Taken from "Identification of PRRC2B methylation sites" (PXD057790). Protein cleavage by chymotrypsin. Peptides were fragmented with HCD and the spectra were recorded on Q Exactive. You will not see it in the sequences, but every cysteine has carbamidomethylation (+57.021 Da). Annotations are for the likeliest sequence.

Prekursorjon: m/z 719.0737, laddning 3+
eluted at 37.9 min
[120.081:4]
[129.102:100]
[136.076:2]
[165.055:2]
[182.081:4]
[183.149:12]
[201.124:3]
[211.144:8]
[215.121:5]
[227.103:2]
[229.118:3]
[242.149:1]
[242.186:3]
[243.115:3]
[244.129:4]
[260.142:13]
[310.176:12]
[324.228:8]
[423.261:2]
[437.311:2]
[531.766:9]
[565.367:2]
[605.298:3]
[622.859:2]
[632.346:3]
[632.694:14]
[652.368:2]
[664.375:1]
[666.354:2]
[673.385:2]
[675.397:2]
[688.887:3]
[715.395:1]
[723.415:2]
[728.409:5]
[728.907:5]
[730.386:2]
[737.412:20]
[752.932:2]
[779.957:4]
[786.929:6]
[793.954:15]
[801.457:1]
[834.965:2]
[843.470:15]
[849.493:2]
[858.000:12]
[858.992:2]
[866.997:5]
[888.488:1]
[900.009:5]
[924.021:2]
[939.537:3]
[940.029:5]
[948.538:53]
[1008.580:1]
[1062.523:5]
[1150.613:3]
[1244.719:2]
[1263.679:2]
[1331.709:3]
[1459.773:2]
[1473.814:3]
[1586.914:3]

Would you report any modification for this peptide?
No, none to report.

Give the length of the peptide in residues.
Residue count: 18.

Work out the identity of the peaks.
136.076 imm Y, 182.081 y1, 243.115 b2-NH3, 260.142 b2, 310.176 y2, 324.228 internal-PIL, 423.261 y3, 437.311 internal-PILL, 565.367 internal-PILLQ, 632.694 y16^3, 652.368 y5, 666.354 y11^2, 675.397 y17^3, 730.386 y12^2, 786.929 y13^2, 793.954 b14-H2O^2, 834.965 y14-NH3^2, 843.470 y14^2, 900.009 y15^2, 939.537 y16-H2O^2, 940.029 y16-NH3^2, 948.538 y16^2, 1008.580 y8, 1331.709 y11, 1459.773 y12

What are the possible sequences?
MKPILLQGHERSITQIKY
Chance of being right: 0.99
Alternatives: -